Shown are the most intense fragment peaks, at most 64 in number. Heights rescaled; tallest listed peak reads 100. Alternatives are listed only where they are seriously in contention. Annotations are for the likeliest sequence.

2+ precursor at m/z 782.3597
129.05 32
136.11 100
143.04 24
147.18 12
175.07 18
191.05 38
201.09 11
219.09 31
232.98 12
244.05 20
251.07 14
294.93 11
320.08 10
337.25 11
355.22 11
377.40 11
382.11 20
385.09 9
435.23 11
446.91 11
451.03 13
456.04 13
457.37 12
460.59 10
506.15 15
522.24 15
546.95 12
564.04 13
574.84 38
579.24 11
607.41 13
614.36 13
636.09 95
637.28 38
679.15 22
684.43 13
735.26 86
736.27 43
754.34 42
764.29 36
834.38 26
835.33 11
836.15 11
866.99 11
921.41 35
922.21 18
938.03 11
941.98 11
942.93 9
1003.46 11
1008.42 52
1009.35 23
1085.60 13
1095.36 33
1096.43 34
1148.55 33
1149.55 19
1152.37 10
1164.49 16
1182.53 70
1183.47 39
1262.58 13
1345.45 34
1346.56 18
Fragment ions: [(175.07, "y1 +R"), (435.23, "y3 +PY"), (522.24, "y4 +S"), (579.24, "y5 +G"), (636.09, "y6 +G"), (735.26, "y7 +V"), (834.38, "y8 +V"), (921.41, "y9 +S"), (1008.42, "y10 +S"), (1095.36, "y11 +S"), (1182.53, "y12 +S"), (1345.45, "y13 +Y"), (219.09, "b2 +SM"), (382.11, "b3 +Y"), (320.08, "y2-H2O"), (1164.49, "y12-H2O"), (201.09, "b2-H2O"), (451.03, "b4-H2O"), (191.05, "a2"), (136.11, "immonium Y"), (637.28, "y6 isotope"), (736.27, "y7 isotope"), (835.33, "y8 isotope"), (922.21, "y9 isotope"), (1009.35, "y10 isotope"), (1183.47, "y12 isotope"), (1346.56, "y13 isotope")]
Candidates, best first:
* SMYSSSSVVGGSPYR (99%)
Share of listed intensity explained: 60% | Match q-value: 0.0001 | Neutral mass: 1562.705 Da

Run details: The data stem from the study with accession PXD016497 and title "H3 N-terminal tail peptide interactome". The sample was obtained from Xenopus laevis. Conditions of this sample: material: egg extract; extract: biotinylated H3.3 N-terminal tail peptide pull-down, streptavidin beads. The peptides come from proteins digested with trypsin. Data were collected with HCD fragmentation on Orbitrap Fusion. Fragment m/z values are accurate only to about 0.5.